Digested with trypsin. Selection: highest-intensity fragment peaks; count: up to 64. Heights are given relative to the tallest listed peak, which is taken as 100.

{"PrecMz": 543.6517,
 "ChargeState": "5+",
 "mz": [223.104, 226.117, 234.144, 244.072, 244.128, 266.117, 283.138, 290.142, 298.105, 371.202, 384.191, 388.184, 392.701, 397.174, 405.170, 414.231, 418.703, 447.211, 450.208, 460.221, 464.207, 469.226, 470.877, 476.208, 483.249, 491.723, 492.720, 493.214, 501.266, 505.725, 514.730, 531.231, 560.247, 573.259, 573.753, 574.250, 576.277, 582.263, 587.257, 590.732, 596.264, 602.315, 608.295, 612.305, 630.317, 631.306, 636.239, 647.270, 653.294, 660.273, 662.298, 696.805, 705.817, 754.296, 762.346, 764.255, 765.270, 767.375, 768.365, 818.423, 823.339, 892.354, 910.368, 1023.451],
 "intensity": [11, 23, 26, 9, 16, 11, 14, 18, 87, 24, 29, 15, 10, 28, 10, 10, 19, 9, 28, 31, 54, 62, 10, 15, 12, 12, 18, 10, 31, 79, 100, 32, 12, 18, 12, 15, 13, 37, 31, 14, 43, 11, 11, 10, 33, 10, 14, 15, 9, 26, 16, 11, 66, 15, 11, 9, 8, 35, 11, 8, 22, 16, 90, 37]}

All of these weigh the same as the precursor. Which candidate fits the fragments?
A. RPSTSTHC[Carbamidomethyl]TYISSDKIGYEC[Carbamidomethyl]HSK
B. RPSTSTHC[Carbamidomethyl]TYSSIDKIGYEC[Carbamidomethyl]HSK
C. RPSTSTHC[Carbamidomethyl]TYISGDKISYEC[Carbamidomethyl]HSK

C
Ion matches (b and y): 17 for A, 14 for B and 19 for C.

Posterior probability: 0.99
What each peak is:
ion	m/z
y2	234.144
internal DK	244.128
y4++	266.117
y3	371.202
b7++	384.191
internal SGDK	388.184
internal GDKI	414.231
b8++	464.207
y12+++	470.877
b9-H2O++	505.725
b9++	514.730
y4	531.231
y9++	576.277
b10-H2O++	587.257
b10++	596.264
b6-H2O	612.305
b6	630.317
b17+++	631.306
y11-H2O++	653.294
y5	660.273
y11++	662.298
y12-H2O++	696.805
y12++	705.817
b7	767.375
y6	823.339
y7-H2O	892.354
y7	910.368
y8	1023.451